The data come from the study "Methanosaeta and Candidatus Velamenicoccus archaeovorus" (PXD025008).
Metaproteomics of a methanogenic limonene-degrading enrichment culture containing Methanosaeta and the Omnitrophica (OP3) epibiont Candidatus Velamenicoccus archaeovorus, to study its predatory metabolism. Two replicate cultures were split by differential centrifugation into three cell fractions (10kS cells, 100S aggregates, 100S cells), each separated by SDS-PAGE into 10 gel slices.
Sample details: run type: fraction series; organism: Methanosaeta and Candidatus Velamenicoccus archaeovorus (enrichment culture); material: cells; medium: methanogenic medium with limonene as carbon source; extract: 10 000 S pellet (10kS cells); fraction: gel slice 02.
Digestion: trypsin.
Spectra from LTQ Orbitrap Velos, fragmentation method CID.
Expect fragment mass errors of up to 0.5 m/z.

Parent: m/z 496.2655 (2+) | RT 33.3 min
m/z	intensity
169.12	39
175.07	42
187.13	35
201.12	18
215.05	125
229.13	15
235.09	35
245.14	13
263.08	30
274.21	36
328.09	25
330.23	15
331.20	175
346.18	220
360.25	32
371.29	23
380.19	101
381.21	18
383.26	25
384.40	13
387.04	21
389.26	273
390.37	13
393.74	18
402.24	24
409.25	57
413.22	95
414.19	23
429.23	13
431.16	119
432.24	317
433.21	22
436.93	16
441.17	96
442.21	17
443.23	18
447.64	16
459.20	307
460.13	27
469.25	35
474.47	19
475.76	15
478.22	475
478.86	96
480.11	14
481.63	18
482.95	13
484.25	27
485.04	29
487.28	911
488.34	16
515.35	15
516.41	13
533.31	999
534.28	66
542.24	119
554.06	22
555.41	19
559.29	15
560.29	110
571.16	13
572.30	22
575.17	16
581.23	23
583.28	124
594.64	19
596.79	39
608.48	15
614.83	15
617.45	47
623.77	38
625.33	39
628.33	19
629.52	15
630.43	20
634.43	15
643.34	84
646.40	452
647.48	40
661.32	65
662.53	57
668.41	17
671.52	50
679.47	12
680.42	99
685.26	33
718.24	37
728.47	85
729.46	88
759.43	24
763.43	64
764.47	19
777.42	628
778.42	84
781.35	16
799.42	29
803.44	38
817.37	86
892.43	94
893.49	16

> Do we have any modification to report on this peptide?
No, nothing to report.

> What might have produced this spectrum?
VDMLTTGVR
Confidence: confident, 99%

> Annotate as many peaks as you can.
533.31 → y5
487.28 → precursor-H2O 2+
777.42 → y7
646.40 → y6
432.24 → y4
459.20 → b4
389.26 → y7 2+
346.18 → b3
331.20 → y3
215.05 → b2
542.24 → b5-H2O
560.29 → b5
380.19 → y7-H2O 2+
441.17 → b4-H2O
892.43 → y8
817.37 → b8
778.42 → y7 13C
643.34 → b6-H2O
534.28 → y5 13C
661.32 → b6
175.07 → y1
647.48 → y6 13C
718.24 → b7
274.21 → y2
187.13 → a2
799.42 → b8-H2O
460.13 → b4 13C
328.09 → b3-H2O
759.43 → y7-H2O
433.21 → y4 13C
442.21 → b4-H2O 13C
893.49 → y8 13C

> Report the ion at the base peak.
The m/z 533.31 peak is y5, meaning the last 5 residues (TTGVR), charge 1+.

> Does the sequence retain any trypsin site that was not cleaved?
No.